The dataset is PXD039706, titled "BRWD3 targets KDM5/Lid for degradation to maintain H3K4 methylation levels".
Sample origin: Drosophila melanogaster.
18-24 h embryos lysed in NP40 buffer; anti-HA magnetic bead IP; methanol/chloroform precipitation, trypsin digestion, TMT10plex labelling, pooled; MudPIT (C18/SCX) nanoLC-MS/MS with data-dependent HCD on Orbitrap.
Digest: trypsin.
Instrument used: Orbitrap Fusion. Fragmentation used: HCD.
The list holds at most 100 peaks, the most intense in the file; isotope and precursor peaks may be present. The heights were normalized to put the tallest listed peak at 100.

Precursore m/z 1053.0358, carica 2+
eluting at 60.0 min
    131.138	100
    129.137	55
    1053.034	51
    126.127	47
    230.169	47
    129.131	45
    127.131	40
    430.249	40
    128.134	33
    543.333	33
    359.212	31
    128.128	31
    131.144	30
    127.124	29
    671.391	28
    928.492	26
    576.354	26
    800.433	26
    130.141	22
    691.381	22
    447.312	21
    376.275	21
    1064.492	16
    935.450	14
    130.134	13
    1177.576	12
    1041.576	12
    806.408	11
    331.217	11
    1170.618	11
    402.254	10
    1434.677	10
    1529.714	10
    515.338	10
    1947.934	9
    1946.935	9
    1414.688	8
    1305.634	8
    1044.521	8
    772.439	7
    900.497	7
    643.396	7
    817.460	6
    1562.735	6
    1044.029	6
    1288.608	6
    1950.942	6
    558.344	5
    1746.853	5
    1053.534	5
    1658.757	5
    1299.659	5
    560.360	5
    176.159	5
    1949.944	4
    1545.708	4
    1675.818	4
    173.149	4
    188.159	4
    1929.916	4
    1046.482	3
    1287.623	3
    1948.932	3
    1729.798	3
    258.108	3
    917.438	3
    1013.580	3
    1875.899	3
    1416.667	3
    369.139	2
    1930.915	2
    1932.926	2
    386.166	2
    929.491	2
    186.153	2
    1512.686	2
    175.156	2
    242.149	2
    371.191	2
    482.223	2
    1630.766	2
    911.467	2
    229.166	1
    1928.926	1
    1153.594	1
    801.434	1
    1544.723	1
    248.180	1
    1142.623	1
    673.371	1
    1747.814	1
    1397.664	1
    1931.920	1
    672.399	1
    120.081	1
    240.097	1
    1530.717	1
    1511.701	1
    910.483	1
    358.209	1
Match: [TMT6plex]-EALQEQLEEDDEAK[TMT6plex] - very strong, 99%
Molecular formula: C83[13C]8H147N19[15N]2O35
Error: -0.3 ppm
Cleavages seen: 13 of 13
Precursor neutral mass: 2104.057 Da
Peak assignments: 126.127 tag reporter | 127.124 tag reporter | 127.131 tag reporter | 128.128 tag reporter | 128.134 tag reporter | 129.131 tag reporter | 129.137 tag reporter | 130.134 tag reporter | 130.141 tag reporter | 131.138 tag reporter | 131.144 tag reporter | 230.169 intact tag | 240.097 internal QE-18 | 242.149 internal LQ | 258.108 internal QE | 331.217 a1 | 359.212 b1 | 371.191 internal LQE | 376.275 y1 | 386.166 internal QEQ | 402.254 a2 | 430.249 b2 | 447.312 y2 | 515.338 a3 | 543.333 b3 | 558.344 y3-18 | 576.354 y3 | 643.396 a4 | 671.391 b4 | 672.399 b4 isotope | 673.371 y4-18 | 691.381 y4 | 772.439 a5 | 800.433 b5 | 801.434 b5 isotope | 806.408 y5 | 900.497 a6 | 910.483 b6-18 | 911.467 b6-17 | 917.438 y6-18 | 928.492 b6 | 929.491 b6 isotope | 935.450 y6 | 1013.580 a7 | 1041.576 b7 | 1044.029 precursor-18^2+ | 1046.482 y7-18 | 1053.034 precursor^2+ | 1053.534 precursor^2+ isotope | 1064.492 y7 | 1142.623 a8 | 1153.594 b8-17 | 1170.618 b8 | 1177.576 y8 | 1287.623 y9-18 | 1288.608 y9-17 | 1299.659 b9 | 1305.634 y9 | 1397.664 b10-17 | 1414.688 b10 | 1416.667 y10-18 | 1434.677 y10 | 1511.701 b11-18 | 1512.686 b11-17 | 1529.714 b11 | 1530.717 b11 isotope | 1544.723 y11-18 | 1545.708 y11-17 | 1562.735 y11 | 1630.766 a12 | 1658.757 b12 | 1675.818 y12 | 1729.798 b13 | 1746.853 y13